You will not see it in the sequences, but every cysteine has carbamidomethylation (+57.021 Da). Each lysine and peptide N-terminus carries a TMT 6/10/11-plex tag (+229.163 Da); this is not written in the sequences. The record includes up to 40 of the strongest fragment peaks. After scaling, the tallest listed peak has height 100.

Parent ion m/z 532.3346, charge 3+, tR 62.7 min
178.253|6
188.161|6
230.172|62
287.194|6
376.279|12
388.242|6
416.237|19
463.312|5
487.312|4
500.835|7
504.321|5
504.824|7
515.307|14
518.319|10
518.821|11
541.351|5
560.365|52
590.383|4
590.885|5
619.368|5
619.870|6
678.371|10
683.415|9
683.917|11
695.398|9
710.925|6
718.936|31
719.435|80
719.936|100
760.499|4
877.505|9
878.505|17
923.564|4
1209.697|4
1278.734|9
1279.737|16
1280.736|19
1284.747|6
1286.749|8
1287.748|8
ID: GEVYKPSK [99%]
Modified residues: only the fixed ones
Monoisotopic mass: 1593.9699 Da
Error: +7.6 ppm
Intensity explained: 36%
Bonds covered: 7 of 7
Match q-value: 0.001
Source protein: DUF4317 family protein (Dhaf_2494, B8FUA8)
Position in protein: 128-135
Precursor neutral mass: 1593.982 Da
Order taken from the database: none
Fragment assignments: 230.172 = intact tag, 560.365 = y3, 416.237 = b2, 515.307 = b3, 376.279 = y1, 518.821 = b5^2+ iso1, 678.371 = b4, 518.319 = b5^2+, 388.242 = a2, 287.194 = b1, 463.312 = y2, 590.885 = y6^2+ iso1, 487.312 = a3, 590.383 = y6^2+

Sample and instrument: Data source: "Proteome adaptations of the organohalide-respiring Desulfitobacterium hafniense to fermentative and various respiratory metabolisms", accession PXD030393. Species sampled: Desulfitobacterium hafniense DCB-2. Recorded for this sample: strain: DCB-2; material: cells; extract: OFF-Gel peptide fraction; fraction: 11. Digest: trypsin. Measured on Orbitrap Fusion Lumos (HCD).